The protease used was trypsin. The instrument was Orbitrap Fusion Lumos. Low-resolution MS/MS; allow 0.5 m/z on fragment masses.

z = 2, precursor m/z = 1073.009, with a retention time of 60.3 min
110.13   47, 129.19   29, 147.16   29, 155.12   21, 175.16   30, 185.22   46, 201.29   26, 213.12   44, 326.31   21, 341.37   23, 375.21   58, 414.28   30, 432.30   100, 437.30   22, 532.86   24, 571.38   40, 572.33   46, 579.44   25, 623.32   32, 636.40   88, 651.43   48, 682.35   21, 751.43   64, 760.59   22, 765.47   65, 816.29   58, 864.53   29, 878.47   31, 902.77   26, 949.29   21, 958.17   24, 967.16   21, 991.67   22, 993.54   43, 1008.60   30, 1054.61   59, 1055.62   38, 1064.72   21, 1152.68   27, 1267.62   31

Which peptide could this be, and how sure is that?
LVEGDHNIDC(cam)KIDGFGPMK (near certain)

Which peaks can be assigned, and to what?
110.13 is immonium H; 129.19 is y1-H2O; 147.16 is y1; 185.22 is a2; 213.12 is b2; 375.21 is y3; 414.28 is y4-H2O; 432.30 is y4; 579.44 is y5; 636.40 is y6; 651.43 is b6; 751.43 is y7; 765.47 is b7; 816.29 is y14 2+; 864.53 is y8; 878.47 is b8; 902.77 is y16 2+; 958.17 is y17-H2O 2+; 967.16 is y17 2+; 993.54 is b9; 1152.68 is y10; 1267.62 is y11